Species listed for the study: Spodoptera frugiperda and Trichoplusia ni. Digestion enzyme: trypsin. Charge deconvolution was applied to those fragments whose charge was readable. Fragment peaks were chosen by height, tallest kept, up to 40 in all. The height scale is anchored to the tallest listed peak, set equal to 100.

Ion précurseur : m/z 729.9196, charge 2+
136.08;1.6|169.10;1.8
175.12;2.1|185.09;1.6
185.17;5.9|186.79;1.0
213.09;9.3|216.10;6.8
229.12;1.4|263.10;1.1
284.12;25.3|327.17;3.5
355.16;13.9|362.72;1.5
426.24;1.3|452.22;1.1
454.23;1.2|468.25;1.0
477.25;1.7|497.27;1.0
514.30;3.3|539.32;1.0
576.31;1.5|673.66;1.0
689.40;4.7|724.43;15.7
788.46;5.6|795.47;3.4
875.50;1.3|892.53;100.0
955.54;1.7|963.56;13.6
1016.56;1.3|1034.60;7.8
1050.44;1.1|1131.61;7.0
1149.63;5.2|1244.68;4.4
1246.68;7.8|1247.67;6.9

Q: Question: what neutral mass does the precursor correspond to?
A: The expression (m/z − 1.00728) × 2 evaluates to 1457.825 Da.

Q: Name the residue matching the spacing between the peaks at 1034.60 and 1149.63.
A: They sit 115.03 apart, and that matches aspartate (D) (residue mass 115.03).

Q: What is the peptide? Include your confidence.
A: VLPDAAPAPLPIER [99%]

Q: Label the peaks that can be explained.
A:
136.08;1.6 [?]|169.10;1.8 [internal AP]
175.12;2.1 [y1]|185.09;1.6 [internal PD-28]
185.17;5.9 [a2]|186.79;1.0 [?]
213.09;9.3 [internal PD]|216.10;6.8 [?]
229.12;1.4 [?]|263.10;1.1 [?]
284.12;25.3 [internal PDA]|327.17;3.5 [?]
355.16;13.9 [internal PDAA]|362.72;1.5 [?]
426.24;1.3 [?]|452.22;1.1 [internal PDAAP]
454.23;1.2 [?]|468.25;1.0 [?]
477.25;1.7 [?]|497.27;1.0 [y4-17]
514.30;3.3 [y4]|539.32;1.0 [?]
576.31;1.5 [?]|673.66;1.0 [?]
689.40;4.7 [?]|724.43;15.7 [y6]
788.46;5.6 [?]|795.47;3.4 [y7]
875.50;1.3 [y8-17]|892.53;100.0 [y8]
955.54;1.7 [?]|963.56;13.6 [y9]
1016.56;1.3 [?]|1034.60;7.8 [y10]
1050.44;1.1 [?]|1131.61;7.0 [y11-18]
1149.63;5.2 [y11]|1244.68;4.4 [?]
1246.68;7.8 [y12]|1247.67;6.9 [?]

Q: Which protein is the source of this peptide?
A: Pulmonary surfactant-associated protein B (LOC113497828, A0A7E5VYH6, Trichoplusia ni), residues 536 to 549.